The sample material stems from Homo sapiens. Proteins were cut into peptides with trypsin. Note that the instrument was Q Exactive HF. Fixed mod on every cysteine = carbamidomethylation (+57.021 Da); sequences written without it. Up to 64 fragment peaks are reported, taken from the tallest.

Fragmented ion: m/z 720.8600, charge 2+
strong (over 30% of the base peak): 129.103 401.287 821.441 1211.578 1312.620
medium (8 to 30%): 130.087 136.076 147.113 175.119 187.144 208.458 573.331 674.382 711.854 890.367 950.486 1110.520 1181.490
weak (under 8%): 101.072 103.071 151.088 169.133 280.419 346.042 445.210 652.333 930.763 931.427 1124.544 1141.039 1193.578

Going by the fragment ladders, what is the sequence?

The precursor appears at m/z 720.8600 with charge 2+; its neutral mass is 1439.705 Da.

The y-ion series, read from the C-terminus, with a start of 19.018 (water plus a proton):
y1 175.119: +156.101 = R
y3 401.287: +226.168 = perhaps L/I + L/I
y5 573.331: +172.044 = a gap that fits D + G (order open)
y6 674.382: +101.051 = T
y7 821.441: +147.059 = F
y8 950.486: +129.045 = E
y9 1110.520: +160.034 = C(+57.02)
y10 1211.578: +101.058 = T
y11 1312.620: +101.042 = T
End of the y ladder to MH+: 128.09 = K

These singly charged ions give only part of the sequence: KTTCEFT{172.044}{226.168}R.

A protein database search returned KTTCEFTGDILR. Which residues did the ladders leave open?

- GD: calculated 172.048, observed 172.044
- IL: calculated 226.168, observed 226.168
Calculated mass 1439.708 Da; observed 1439.705 Da.

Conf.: 99%
Interpreted peaks: 175.119 = y(1) | 401.287 = y(3) | 573.331 = y(5) | 674.382 = y(6) | 711.854 = precursor-H2O++ | 821.441 = y(7) | 950.486 = y(8) | 1110.520 = y(9) | 1193.578 = y(10)-H2O | 1211.578 = y(10) | 1312.620 = y(11)